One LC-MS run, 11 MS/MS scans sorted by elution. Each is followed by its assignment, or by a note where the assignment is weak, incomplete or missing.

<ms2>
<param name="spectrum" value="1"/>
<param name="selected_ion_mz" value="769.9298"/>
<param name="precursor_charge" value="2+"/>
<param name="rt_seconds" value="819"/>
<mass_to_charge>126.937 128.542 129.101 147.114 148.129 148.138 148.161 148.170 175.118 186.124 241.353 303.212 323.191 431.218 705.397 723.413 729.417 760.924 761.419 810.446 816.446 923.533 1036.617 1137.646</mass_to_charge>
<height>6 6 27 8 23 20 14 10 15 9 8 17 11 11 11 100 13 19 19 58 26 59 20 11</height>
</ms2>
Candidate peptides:
1. GKSETILSPPPEKR (near certain, 99%)
Share of listed intensity explained: 73%
Source protein: Core histone macro-H2A.2 (MACROH2A2, Q9P0M6)
What each peak is:
723.413  y6
923.533  y8
810.446  y7
816.446  b8
1036.617  y9
761.419  prec-NH3 2+
760.924  prec-H2O 2+
303.212  y2
175.118  y1
729.417  b7
1137.646  y10
705.397  y6-H2O
186.124  b2

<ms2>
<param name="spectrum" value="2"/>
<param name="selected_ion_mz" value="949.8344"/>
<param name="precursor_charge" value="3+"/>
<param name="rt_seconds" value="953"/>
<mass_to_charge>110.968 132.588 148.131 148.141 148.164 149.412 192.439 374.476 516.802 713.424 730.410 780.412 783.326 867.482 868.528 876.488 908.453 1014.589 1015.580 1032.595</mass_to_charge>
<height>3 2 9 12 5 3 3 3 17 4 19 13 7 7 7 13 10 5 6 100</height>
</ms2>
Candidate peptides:
1. FLLLENVVSQYTHPC[+71.0371]VLDLKMGTR (toss-up, 60%)
2. none of these (toss-up, 40%)
What each peak is:
1032.595  y9
730.410  b6
516.802  y9 2+
908.453  b15 2+
1015.580  b9
1014.589  y9-H2O

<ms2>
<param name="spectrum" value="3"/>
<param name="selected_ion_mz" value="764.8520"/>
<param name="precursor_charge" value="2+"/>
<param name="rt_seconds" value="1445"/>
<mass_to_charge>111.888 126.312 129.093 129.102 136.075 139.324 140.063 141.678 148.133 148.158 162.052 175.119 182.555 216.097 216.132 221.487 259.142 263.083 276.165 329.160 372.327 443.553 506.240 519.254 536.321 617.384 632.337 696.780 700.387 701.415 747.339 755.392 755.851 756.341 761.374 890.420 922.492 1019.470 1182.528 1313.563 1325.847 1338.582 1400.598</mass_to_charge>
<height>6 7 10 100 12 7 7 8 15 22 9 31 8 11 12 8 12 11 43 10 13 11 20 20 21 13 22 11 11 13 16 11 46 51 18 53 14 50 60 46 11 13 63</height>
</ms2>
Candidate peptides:
1. KSMYEEEINETR (near certain, 99%)
Share of listed intensity explained: 57%
Source protein: Lamin-B1 (LMNB1, P20700)
What each peak is:
1400.598  y11
1182.528  y9
890.420  y7
756.341  prec-NH3 2+
1019.470  y8
755.851  prec-H2O 2+
1313.563  y10
276.165  y2
175.119  y1
632.337  y5
519.254  y4
761.374  y6
216.132  b2
136.075  immonium Y
259.142  y2-NH3
329.160  b3-H2O

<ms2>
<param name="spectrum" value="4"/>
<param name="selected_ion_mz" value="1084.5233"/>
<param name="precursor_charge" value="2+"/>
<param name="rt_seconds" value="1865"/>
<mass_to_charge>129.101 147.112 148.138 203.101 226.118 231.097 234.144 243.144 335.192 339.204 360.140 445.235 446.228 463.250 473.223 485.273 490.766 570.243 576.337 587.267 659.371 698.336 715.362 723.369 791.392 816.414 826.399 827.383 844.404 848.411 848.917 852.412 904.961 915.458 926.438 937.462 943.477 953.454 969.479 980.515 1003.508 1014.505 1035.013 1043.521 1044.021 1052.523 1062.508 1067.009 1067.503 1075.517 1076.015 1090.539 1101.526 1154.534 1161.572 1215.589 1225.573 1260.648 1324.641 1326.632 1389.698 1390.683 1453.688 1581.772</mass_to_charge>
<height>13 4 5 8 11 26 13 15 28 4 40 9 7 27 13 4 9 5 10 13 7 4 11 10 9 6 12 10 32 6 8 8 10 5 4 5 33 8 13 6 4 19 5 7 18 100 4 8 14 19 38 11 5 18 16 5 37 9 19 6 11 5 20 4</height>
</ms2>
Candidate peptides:
1. TEELNKEVASNTEM[Oxidation]IQTSK (near certain, 99%)
Share of listed intensity explained: 87%
Source protein: Keratin, type I cytoskeletal 15 (KRT15, P19012)
What each peak is:
1052.523  prec-CH4SO 2+
360.140  b3
1076.015  prec-NH3 2+
1225.573  y11
943.477  b8
844.404  b7
335.192  y3
463.250  y4
231.097  b2
1453.688  y13
1075.517  prec-H2O 2+
1014.505  b9
1324.641  y12
1154.534  y10
1161.572  y11-CH4SO
243.144  int(NK)
1067.503  y9
473.223  b4
969.479  y17 2+
129.101  y1-H2O
234.144  y2
587.267  b5
826.399  b7-H2O
715.362  b6
1090.539  y10-CH4SO
723.369  y6
904.961  y16 2+
576.337  y5
827.383  b7-NH3
1260.648  y12-CH4SO
445.235  y4-H2O
791.392  y14 2+
953.454  y8
848.917  y15 2+ isotope
852.412  y7
203.101  a2
446.228  y4-NH3
659.371  y6-CH4SO
848.411  y15 2+
816.414  a7
570.243  b5-NH3
1215.589  b11
147.112  y1
1581.772  y14
698.336  b6-NH3
1003.508  y9-CH4SO
926.438  b8-NH3
485.273  int(ELNK)

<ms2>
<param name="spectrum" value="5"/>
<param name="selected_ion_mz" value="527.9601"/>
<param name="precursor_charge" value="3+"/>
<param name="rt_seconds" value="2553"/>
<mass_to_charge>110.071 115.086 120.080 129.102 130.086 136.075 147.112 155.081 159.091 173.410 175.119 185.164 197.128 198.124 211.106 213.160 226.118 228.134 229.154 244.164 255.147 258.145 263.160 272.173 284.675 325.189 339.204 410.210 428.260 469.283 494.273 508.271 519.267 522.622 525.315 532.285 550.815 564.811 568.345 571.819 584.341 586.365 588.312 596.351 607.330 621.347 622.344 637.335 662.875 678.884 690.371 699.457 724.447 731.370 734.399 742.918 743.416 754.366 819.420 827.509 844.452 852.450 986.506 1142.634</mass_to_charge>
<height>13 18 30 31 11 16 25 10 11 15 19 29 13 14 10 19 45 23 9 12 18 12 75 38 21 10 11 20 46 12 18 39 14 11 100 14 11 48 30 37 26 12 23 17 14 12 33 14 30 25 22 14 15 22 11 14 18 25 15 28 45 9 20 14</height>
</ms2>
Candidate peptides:
1. KILNDLSSDAPGVPR (very likely, 90%)
Share of listed intensity explained: 29%
Source protein: Cyclic AMP-responsive element-binding protein 1 (CREB1, P16220)
What each peak is:
525.315  y5
263.160  y5 2+
428.260  y4
226.118  int(APG)
272.173  y2
584.341  b5
986.506  b9
175.119  y1
255.147  y2-NH3
596.351  y6
325.189  int(APGV)

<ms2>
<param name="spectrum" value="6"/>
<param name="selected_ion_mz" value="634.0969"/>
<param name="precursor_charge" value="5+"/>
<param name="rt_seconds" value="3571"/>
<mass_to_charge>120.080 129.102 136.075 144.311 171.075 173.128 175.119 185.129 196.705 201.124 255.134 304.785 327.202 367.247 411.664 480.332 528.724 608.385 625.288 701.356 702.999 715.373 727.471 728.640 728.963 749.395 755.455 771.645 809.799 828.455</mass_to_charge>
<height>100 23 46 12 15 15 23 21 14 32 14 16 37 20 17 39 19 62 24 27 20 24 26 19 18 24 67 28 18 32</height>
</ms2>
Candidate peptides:
1. RPIIQFVESGDDKNSNYFSM[Oxidation]DSMEGKR (toss-up, 50%)
2. RPIIQFVESGDDKNSNYFSMDSM[Oxidation]EGKR (long shot, 35%)
Source protein: Tripartite motif-containing protein 29 (TRIM29, Q14134)
What each peak is under the best match:
120.080  immonium F
755.455  b6
608.385  b5
136.075  immonium Y
480.332  b4
771.645  y20 3+
175.119  y1
367.247  b3
728.640  y19 3+
528.724  y9 2+

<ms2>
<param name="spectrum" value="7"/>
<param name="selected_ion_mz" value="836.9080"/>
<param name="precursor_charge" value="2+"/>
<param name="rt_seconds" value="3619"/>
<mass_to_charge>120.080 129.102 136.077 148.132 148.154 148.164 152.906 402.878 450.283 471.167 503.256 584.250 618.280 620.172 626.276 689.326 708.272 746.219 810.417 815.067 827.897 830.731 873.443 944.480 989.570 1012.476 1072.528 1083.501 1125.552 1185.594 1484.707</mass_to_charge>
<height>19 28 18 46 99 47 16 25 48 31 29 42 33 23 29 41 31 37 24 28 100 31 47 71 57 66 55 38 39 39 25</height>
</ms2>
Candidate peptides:
1. QC[+71.0371]ANLQAAIADAEQR (very likely, 90%)
What each peak is:
827.897  prec-H2O 2+
944.480  y9
1072.528  y10
873.443  y8
584.250  b5-NH3
689.326  y6
618.280  y5
471.167  b4-NH3
503.256  y4

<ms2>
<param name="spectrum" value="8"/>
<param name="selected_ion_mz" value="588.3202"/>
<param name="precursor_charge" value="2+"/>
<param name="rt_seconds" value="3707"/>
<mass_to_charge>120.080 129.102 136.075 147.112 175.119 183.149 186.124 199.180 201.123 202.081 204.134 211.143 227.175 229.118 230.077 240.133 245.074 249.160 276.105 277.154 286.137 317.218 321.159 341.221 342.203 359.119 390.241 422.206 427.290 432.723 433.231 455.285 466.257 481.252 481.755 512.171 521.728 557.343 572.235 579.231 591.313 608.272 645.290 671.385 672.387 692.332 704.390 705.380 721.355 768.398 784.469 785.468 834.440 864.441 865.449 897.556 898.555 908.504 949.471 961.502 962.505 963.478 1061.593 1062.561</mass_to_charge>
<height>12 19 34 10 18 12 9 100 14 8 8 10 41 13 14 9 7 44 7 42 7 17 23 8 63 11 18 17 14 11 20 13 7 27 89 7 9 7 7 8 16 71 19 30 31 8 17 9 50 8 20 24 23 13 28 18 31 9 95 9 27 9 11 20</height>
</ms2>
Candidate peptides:
1. ILDILGETC[+71.0371]K (very likely, 90%)
What each peak is:
199.180  a2
949.471  y8
608.272  y5
342.203  b3
721.355  y6
227.175  b2
834.440  y7
321.159  y2
1062.561  y9
129.102  y1-H2O
422.206  y3
427.290  a4
455.285  b4
147.112  y1
Likely interfering peptide: LYLINSPVVR, charge 2, m/z 587.35; its peaks: y1 175.119, b2 277.154, b3 390.241, y5 557.343, y6 671.385, y7 784.469, y8 897.556

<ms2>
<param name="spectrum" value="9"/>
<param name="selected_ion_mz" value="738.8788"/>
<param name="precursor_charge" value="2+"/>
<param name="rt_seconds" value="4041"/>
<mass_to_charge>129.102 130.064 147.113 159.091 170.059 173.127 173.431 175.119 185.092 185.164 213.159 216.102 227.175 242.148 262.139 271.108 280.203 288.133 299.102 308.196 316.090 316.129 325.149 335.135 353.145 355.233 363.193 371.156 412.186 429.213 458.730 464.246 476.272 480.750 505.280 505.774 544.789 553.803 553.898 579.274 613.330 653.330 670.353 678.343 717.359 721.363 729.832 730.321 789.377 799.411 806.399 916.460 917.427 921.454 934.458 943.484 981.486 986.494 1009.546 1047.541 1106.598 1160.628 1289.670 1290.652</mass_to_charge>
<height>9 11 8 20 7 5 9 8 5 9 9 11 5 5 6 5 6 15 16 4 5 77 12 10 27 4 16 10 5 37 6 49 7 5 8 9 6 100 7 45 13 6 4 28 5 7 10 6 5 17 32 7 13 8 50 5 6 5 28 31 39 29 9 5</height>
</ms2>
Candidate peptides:
1. [Gln->pyro-Glu]-QGTTPPIWHLTDK (near certain, 98%)
Share of listed intensity explained: 33%
Source protein: Double-stranded RNA-specific adenosine deaminase (ADAR, P55265)
What each peak is:
553.803  y9 2+
1106.598  y9
678.343  b7
1009.546  y8
353.145  b4-H2O
159.091  immonium W
799.411  y6
613.330  y5
371.156  b4
129.102  y1-H2O
505.280  y8 2+
147.113  y1
476.272  y4
262.139  y2
308.196  int(PPI)
Likely interfering peptide: WELLQQVDTSTR, charge 2, m/z 738.38; its peaks: y1 175.119, b2 316.129, b3 429.213, y4 464.246, y5 579.274, b5 670.353, y7 806.399, y8 934.458, y9 1047.541, y10 1160.628, y11 1289.670

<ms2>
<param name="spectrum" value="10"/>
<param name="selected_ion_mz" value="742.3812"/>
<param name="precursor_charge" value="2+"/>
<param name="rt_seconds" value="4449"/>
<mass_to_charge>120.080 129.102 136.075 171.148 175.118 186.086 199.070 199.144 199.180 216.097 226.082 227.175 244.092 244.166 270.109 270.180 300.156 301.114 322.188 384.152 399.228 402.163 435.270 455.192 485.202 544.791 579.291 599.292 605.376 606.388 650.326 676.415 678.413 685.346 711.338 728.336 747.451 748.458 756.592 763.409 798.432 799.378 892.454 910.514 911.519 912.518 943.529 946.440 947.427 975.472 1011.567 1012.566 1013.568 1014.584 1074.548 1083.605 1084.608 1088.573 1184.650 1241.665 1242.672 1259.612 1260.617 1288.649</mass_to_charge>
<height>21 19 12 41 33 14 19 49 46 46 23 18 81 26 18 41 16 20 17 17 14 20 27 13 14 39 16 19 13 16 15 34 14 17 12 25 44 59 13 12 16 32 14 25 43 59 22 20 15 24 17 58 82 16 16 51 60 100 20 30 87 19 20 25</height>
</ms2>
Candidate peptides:
1. NEGTATYAAAVLFR (near certain, 99%)
Share of listed intensity explained: 25%
Source protein: Junction plakoglobin (JUP, P14923)
What each peak is:
244.092  b2
216.097  a2
747.451  y7
676.415  y6
175.118  y1
435.270  y3
910.514  y8
226.082  b2-H2O
120.080  immonium F
301.114  b3
402.163  b4
1011.567  y9
384.152  b4-H2O
322.188  y2
605.376  y5
455.192  b5-H2O
136.075  immonium Y

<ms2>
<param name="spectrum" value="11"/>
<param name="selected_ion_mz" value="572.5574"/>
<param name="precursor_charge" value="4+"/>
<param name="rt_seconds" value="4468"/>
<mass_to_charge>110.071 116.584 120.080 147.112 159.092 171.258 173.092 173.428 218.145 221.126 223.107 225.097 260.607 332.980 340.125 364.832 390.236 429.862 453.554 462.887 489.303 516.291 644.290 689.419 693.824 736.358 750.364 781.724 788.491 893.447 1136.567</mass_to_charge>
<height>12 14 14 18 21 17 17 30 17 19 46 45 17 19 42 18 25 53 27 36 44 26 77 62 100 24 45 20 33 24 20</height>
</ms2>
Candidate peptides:
1. SHDPEEAIRHDVIVSIVTAAK (very likely, 90%)
Share of listed intensity explained: 62%
Source protein: Sister chromatid cohesion protein PDS5 homolog B (PDS5B, Q9NTI5)
What each peak is:
693.824  b12 2+
644.290  b11 2+
689.419  y7
429.862  b11 3+
750.364  b13 2+
225.097  b2
489.303  y5
340.125  b3
462.887  b12 3+
788.491  y8
390.236  y4
147.112  y1
173.092  int(TA)
110.071  immonium H

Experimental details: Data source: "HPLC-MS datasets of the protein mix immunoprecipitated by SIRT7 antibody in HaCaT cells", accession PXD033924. The sample comes from Homo sapiens. Enzyme used for proteolysis: trypsin. Spectra were recorded on Orbitrap Fusion using HCD fragmentation.